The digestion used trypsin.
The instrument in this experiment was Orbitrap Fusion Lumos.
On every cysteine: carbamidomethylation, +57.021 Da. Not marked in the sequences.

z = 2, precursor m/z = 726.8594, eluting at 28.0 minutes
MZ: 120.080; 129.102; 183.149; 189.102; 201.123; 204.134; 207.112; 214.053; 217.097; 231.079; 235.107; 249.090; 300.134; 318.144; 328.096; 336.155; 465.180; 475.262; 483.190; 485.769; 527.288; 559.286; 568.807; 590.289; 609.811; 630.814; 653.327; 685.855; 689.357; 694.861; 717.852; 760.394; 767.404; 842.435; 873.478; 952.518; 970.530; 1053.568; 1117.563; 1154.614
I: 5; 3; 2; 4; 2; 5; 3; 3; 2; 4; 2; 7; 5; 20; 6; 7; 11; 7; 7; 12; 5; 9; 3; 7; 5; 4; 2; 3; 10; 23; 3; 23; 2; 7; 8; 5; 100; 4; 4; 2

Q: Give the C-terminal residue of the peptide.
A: Lysine (K)

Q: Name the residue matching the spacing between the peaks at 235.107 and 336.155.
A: It works out to 101.048, which fits threonine (T) (residue mass 101.048).

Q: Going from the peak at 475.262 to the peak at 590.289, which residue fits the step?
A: The gap equals 115.027 and corresponds to aspartate (D), which has a residue mass of 115.027.

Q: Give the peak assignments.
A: 204.134 is y2 +GK, 475.262 is y4 +RD, 590.289 is y5 +D, 689.357 is y6 +V, 760.394 is y7 +A, 873.478 is y8 +I, 970.530 is y9 +P, 485.769 is y9++, 1117.563 is y10 +M[Oxidation], 559.286 is y10++, 609.811 is y11++ +T, 653.327 is y12++ +S, 235.107 is b2 +FS, 336.155 is b3 +T, 483.190 is b4 +M[Oxidation], 129.102 is y1-H2O, 952.518 is y9-H2O, 1053.568 is y10-CH4SO, 527.288 is y10-CH4SO++, 1154.614 is y11-CH4SO, 217.097 is b2-H2O, 318.144 is b3-H2O, 465.180 is b4-H2O, 207.112 is a2, 694.861 is precursor-CH4SO++, 717.852 is precursor-H2O++, 231.079 is int TM[Oxidation]-H2O, 249.090 is int TM[Oxidation], 120.080 is imm F

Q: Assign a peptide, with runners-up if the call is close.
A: FSTM[Oxidation]PIAVDRDGK (prob. 99%)